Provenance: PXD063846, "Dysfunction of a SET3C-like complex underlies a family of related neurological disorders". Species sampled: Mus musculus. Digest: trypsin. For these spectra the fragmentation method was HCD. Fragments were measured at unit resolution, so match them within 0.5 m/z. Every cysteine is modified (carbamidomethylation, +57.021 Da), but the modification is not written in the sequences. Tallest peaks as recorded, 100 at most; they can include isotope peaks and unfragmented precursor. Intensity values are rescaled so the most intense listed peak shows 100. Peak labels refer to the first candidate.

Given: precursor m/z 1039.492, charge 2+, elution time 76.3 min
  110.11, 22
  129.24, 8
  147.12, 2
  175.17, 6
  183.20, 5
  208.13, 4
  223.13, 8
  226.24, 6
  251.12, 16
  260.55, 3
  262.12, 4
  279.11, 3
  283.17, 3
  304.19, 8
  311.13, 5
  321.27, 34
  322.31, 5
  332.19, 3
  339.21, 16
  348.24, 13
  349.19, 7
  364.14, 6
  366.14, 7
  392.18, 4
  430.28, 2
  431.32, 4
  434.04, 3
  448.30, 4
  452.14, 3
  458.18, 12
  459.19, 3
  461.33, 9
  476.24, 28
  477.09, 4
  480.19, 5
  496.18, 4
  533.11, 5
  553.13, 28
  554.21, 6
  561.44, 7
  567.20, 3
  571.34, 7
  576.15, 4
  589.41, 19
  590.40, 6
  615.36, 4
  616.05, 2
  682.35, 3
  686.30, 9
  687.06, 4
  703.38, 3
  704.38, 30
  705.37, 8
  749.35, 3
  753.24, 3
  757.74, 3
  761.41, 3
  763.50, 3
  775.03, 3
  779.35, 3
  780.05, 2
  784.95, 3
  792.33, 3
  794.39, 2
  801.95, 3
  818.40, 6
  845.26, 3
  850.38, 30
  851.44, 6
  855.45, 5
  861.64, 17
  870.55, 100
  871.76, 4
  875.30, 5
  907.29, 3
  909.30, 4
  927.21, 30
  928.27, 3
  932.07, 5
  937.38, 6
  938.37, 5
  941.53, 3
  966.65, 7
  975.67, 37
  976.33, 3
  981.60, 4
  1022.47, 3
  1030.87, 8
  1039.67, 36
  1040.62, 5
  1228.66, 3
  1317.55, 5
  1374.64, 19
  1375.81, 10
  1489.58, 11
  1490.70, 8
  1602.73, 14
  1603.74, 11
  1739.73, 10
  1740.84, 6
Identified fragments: 175.17 = y1 +R, 262.12 = y2 +S, 349.19 = y3 +S, 496.18 = y4 +F, 553.13 = y5 +G, 682.35 = y6 +E, 753.24 = y7 +A, 850.38 = y8 +P, 937.38 = y9 +S, 1317.55 = y12 +GYC, 1374.64 = y13 +G, 1489.58 = y14 +D, 1602.73 = y15 +L, 801.95 = y15++, 1739.73 = y16 +H, 870.55 = y16++, 927.21 = y17++ +L, 975.67 = y18++ +P, 226.24 = b2 +KP, 339.21 = b3 +L, 476.24 = b4 +H, 589.41 = b5 +L, 704.38 = b6 +D, 761.41 = b7 +G, 818.40 = b8 +G, 981.60 = b9 +Y, 1228.66 = b11 +CS, 332.19 = y3-NH3, 861.64 = y16-H2O++, 208.13 = b2-H2O, 321.27 = b3-H2O, 458.18 = b4-H2O, 571.34 = b5-H2O, 686.30 = b6-H2O, 311.13 = a3, 448.30 = a4, 561.44 = a5, 110.11 = Imm-H, 477.09 = b4 13C, 554.21 = y5 13C, 590.40 = b5 13C, 705.37 = b6 13C, 851.44 = y8 13C, 938.37 = y9 13C, 1375.81 = y13 13C, 1490.70 = y14 13C, 1603.74 = y15 13C, 1740.84 = y16 13C
Match: KPLHLDGGYCSPAEGFSSR
Match confidence: 99%
PTMs: only the fixed ones
Calculated monoisotopic mass: 2076.9687 Da
Intensity explained: 70%
Bonds covered: 18 of 18
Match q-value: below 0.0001
Source protein: Histone-lysine N-methyltransferase SETD5 (Setd5, Q5XJV7)
Species: Mus musculus
Stretches of unproven order: none